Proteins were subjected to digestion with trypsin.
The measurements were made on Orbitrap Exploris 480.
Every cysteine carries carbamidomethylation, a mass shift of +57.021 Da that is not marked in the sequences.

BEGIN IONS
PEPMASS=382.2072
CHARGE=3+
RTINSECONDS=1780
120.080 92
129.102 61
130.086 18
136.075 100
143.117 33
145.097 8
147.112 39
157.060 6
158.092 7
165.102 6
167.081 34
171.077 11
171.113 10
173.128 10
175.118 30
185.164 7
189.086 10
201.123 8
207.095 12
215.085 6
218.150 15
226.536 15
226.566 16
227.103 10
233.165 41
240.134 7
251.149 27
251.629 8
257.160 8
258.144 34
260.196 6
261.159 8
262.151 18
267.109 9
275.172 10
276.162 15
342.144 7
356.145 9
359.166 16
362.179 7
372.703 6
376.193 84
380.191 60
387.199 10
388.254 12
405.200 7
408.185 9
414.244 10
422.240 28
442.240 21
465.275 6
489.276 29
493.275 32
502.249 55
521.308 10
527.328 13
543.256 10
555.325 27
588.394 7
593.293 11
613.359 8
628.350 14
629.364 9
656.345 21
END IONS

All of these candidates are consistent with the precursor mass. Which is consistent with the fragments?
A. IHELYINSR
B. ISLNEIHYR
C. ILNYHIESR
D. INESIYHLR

A
b and y ion matches: 9 for A, 2 for B, 3 for C and 1 for D.

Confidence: 99%
Fragment assignments:
immonium Y: 136.08
y3: 376.19
b3: 380.19
b4: 493.28
y1: 175.12
y4: 489.28
b2: 251.15
b5: 656.35
b7^2: 442.24
y2: 262.15
y3-17: 359.17
HELY internal: 543.26
b3-18: 362.18
y1-17: 158.09